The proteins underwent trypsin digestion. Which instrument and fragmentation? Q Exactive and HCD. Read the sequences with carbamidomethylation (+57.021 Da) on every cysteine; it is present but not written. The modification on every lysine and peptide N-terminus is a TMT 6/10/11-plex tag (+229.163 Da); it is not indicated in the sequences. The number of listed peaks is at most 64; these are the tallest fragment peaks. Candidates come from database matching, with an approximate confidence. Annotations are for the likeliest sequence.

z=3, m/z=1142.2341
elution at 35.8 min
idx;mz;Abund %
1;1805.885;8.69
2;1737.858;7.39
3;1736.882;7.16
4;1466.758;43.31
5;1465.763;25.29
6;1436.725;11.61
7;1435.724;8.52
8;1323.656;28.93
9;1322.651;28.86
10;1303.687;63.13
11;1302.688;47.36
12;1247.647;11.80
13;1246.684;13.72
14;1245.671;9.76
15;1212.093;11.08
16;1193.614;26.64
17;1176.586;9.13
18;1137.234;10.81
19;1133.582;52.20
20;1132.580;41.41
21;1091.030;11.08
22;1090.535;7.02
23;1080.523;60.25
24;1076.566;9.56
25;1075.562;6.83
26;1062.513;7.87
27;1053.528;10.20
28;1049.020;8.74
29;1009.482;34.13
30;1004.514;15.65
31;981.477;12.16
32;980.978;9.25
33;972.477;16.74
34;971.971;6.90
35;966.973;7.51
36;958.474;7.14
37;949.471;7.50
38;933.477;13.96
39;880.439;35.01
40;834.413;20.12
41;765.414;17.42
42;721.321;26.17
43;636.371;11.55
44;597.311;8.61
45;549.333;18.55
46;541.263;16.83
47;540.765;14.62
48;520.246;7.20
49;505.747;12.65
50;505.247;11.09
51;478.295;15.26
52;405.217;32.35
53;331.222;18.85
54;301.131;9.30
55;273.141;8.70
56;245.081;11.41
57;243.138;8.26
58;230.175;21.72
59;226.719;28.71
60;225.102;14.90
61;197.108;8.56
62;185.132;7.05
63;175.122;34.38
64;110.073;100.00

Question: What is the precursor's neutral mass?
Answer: 3423.680 Da, which is the difference m/z − 1.00728 multiplied by 3.

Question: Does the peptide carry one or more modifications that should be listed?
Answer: No, nothing to report.

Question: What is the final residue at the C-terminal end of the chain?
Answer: R, arginine.

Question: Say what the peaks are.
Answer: [(175.12, "y1+ +R"), (405.22, "y3+ +TE"), (520.25, "y4+ +D"), (721.32, "y6+ +SN"), (834.41, "y7+ +I"), (933.48, "y8+ +V"), (1004.51, "y9+ +A"), (1075.56, "y10+ +A"), (1132.58, "y11+ +G"), (1245.67, "y12+ +L"), (1302.69, "y13+ +G"), (1465.76, "y14+ +Y"), (331.22, "b1+ +T"), (478.30, "b2+ +F"), (549.33, "b3+ +A"), (636.37, "b4+ +S"), (765.41, "b5+ +E"), (880.44, "b6+ +D"), (1009.48, "b7+ +E"), (1080.52, "b8+ +A"), (1193.61, "b9+ +I"), (1322.65, "b10+ +E"), (1435.72, "b11+ +L"), (1090.54, "b18++"), (1062.51, "b8-H2O+"), (1805.89, "b15-NH3+"), (971.97, "b16-NH3++"), (981.48, "a7+"), (185.13, "AI internal"), (197.11, "SH-CO internal"), (225.10, "SH internal"), (243.14, "IE internal"), (245.08, "ED internal"), (273.14, "HY-CO internal"), (301.13, "HY internal"), (110.07, "Imm-H"), (230.18, "intact tag"), (1091.03, "b18++ 13C"), (1133.58, "y11+ 13C"), (1246.68, "y12+ 13C"), (1303.69, "y13+ 13C"), (1323.66, "b10+ 13C"), (1436.73, "b11+ 13C"), (1466.76, "y14+ 13C")]

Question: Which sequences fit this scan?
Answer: TFASEDEAIELANDSHYGLGAAVISNDTER 99%